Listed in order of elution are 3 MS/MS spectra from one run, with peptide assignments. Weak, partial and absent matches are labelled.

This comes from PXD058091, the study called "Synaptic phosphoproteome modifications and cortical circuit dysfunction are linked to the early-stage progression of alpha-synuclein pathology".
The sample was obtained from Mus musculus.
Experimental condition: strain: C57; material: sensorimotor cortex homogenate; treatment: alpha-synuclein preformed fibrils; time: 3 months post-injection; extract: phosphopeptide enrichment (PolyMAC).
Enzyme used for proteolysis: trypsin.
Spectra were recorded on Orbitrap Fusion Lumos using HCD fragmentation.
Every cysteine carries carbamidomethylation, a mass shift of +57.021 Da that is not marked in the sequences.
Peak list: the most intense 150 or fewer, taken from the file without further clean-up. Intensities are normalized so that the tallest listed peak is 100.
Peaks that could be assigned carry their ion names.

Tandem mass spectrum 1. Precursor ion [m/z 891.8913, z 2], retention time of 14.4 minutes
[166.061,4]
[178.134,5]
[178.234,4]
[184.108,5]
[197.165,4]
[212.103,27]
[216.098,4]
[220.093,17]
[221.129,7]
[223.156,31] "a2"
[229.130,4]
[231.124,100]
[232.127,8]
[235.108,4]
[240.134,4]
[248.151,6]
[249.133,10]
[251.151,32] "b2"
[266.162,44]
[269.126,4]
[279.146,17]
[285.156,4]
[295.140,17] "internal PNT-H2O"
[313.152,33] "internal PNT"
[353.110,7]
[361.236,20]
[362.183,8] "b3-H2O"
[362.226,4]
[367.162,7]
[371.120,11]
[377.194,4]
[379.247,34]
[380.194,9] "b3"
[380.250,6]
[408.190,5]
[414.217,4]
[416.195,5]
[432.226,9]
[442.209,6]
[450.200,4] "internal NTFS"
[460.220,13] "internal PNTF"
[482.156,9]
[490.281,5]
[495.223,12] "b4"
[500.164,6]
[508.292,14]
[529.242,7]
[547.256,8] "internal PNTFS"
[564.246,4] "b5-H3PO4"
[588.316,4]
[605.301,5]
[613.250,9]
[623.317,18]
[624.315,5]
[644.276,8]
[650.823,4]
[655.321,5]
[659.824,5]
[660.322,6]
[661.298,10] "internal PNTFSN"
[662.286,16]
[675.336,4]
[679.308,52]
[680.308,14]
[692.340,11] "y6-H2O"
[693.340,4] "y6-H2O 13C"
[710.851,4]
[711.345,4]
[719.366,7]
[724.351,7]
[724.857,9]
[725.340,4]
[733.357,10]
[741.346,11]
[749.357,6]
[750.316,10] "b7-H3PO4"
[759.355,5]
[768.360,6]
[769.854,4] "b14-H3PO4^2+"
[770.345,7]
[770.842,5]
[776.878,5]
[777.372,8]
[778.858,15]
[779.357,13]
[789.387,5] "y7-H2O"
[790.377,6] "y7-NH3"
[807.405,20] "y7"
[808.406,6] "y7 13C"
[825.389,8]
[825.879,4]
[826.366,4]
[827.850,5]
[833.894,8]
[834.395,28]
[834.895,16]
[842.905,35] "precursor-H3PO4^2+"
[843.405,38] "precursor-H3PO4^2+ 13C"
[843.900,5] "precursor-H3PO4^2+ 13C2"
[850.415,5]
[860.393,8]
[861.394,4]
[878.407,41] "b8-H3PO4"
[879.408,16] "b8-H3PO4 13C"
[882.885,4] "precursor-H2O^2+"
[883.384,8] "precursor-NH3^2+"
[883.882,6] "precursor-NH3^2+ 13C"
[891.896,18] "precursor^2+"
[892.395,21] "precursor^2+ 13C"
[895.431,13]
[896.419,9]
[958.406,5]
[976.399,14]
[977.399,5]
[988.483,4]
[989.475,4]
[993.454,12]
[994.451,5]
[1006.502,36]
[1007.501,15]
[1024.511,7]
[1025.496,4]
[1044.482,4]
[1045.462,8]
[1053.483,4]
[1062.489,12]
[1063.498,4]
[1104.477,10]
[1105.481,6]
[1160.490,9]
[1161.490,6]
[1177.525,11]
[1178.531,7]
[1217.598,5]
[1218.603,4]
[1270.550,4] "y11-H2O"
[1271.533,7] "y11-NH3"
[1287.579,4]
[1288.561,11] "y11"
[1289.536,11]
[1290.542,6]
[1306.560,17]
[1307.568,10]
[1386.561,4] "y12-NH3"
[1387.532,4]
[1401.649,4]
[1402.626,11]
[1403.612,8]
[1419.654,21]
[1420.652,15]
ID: HIEDS[+79.9663]GEKPNTFSNK
Assignment confidence: 0.75
Close rivals: HIEDSGEKPNTFS[+79.9663]NK (confidence 0.10); HIEDSGEKPNT[+79.9663]FSNK (confidence 0.05)
The doubt is over which residue is modified.

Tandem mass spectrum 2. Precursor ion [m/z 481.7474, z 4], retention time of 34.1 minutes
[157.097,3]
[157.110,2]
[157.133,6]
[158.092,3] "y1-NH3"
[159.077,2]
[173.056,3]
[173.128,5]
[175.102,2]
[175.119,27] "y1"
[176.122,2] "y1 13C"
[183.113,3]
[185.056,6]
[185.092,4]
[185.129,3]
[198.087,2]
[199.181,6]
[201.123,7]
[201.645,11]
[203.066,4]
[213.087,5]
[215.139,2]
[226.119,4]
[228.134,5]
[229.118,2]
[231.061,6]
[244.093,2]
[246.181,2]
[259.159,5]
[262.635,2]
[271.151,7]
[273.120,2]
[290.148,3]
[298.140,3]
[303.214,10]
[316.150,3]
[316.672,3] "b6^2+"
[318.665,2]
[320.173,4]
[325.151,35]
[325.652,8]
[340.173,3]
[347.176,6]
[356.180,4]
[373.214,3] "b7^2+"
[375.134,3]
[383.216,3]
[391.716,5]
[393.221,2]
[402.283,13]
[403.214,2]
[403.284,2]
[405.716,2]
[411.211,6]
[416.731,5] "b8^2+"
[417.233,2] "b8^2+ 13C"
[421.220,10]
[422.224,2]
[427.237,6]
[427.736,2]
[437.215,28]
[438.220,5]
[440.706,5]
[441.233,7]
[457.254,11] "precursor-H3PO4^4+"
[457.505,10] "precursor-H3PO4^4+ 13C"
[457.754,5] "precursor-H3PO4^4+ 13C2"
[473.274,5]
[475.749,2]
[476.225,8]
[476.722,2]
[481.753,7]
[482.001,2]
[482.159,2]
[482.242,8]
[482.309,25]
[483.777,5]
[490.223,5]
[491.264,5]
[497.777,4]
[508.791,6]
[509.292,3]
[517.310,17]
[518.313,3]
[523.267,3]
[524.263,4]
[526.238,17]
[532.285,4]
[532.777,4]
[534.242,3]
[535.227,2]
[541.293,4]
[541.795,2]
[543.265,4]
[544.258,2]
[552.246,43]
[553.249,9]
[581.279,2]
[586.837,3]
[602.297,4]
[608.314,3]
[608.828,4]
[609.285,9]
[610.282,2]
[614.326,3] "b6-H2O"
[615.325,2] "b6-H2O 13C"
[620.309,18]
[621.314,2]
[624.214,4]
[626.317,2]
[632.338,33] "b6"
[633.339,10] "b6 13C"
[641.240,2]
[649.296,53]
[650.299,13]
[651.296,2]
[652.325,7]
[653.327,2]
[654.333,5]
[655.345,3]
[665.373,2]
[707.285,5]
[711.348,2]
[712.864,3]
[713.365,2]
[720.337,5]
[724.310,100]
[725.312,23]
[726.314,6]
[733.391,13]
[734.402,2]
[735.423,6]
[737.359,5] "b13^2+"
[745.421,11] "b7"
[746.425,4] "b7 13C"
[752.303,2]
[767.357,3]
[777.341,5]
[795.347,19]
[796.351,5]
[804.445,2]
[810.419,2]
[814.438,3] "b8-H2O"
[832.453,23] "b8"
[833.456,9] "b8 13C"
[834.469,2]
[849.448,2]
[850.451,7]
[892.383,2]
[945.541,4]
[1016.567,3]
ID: M[+15.9949]KSVGILSPSY[+79.9663]TLLYR
Assignment confidence: 0.65
Close rivals: M[+15.9949]KSVGILSPSYT[+79.9663]LLYR (confidence 0.15); M[+15.9949]KSVGILSPS[+79.9663]YTLLYR (confidence 0.10)
The doubt is over which residue is modified.

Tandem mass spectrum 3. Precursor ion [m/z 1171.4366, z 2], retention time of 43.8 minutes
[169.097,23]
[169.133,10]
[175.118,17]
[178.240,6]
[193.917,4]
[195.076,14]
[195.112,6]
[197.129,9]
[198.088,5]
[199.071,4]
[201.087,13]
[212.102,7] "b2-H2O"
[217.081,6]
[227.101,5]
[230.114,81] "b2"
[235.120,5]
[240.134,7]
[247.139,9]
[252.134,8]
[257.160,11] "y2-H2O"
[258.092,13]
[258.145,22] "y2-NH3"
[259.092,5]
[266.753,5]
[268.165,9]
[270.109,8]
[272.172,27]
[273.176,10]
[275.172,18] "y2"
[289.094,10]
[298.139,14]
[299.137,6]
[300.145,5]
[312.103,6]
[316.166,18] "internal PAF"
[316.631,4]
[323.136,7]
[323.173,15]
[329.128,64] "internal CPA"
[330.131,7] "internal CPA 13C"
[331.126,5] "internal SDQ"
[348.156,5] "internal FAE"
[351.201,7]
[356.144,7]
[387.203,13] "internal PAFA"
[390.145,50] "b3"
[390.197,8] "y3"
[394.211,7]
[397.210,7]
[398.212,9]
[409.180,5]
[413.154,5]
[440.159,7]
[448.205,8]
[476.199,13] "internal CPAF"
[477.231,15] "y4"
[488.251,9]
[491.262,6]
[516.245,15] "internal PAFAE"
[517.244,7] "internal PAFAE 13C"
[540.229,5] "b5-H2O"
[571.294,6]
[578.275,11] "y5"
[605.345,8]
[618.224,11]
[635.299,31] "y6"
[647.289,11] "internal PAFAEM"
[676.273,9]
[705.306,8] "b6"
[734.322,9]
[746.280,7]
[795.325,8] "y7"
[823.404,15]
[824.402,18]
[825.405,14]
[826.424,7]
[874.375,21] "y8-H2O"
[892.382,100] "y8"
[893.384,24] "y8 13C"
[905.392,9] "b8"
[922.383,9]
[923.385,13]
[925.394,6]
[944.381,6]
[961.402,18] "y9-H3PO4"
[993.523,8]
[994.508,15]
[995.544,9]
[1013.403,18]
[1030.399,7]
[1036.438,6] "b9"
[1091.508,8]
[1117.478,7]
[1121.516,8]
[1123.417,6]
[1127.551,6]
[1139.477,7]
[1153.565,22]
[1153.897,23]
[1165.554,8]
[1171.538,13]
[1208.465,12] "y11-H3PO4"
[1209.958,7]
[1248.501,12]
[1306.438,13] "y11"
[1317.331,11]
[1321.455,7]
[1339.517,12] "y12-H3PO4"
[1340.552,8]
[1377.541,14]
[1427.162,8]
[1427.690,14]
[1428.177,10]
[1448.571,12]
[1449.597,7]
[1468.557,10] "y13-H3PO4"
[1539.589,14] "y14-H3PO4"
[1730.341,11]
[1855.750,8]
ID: TQCPAFAEMSCS[+79.9663]PCGTSDQK
Assignment confidence: 0.98
Close rivals: nothing close
Formula: C89H141N26O38PS4
Mass error: +2.8 ppm